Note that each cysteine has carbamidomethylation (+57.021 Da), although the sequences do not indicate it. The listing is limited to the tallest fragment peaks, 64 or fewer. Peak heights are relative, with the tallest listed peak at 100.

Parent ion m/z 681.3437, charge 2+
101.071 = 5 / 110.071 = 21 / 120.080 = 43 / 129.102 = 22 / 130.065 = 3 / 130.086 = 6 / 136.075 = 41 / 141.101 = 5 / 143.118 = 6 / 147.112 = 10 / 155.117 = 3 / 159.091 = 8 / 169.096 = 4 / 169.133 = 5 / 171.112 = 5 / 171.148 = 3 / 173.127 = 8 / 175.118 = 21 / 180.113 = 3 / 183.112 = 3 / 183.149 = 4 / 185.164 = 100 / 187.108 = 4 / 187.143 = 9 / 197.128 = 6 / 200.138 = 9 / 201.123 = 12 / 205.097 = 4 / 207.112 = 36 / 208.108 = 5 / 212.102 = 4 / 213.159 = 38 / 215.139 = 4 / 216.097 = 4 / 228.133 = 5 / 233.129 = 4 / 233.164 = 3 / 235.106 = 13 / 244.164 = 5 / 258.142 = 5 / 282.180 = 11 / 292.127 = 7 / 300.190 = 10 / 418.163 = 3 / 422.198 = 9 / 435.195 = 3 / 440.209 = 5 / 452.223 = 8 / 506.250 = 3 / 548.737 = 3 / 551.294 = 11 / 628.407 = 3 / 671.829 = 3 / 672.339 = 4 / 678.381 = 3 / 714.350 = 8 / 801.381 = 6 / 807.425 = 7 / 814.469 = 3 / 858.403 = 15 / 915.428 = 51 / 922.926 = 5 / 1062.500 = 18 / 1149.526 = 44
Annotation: 175.12 y1 +R | 452.22 y3 +NY | 551.29 y4 +V | 714.35 y5 +Y | 801.38 y6 +S | 858.40 y7 +G | 915.43 y8 +G | 1062.50 y9 +F | 1149.53 y10 +S | 213.16 b2 +VI | 300.19 b3 +S | 435.20 y3-NH3 | 282.18 b3-H2O | 185.16 a2 | 672.34 precursor-H2O++ | 173.13 internal IS-CO | 183.11 internal IS-H2O | 201.12 internal IS | 205.10 internal FG | 207.11 internal SF-CO | 235.11 internal SF | 292.13 internal SFG | 120.08 imm. F | 136.08 imm. Y
Ranked matches:
#1 VISFGGSYVNYR (prob. 0.99)
PTMs: none | Elemental formula: C63H92N16O18 | Mass error: -3.5 ppm | Explained intensity: 69% | Bond coverage: 9 of 11 | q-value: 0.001 | Protein match: DNA-directed RNA polymerase subunit (DASC09_023300, A0AAV5QJ78)

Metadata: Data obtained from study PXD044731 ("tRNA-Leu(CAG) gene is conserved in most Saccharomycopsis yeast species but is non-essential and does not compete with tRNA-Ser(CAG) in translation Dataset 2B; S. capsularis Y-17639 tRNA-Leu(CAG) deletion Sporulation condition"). In terms of species, the sample is from Saccharomycopsis capsularis. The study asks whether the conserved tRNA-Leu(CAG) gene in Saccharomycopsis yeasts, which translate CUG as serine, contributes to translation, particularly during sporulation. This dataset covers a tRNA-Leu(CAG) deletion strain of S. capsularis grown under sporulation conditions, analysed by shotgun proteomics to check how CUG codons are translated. Sample details: strain: NRRL Y-17639; genotype: tRNA-Leu(CAG) deletion; material: cells; treatment: sporulation condition; medium: YM agar; time: 24 days at 25 °C. The digest was prepared with trypsin. The instrument was Q Exactive, and the fragmentation method was HCD.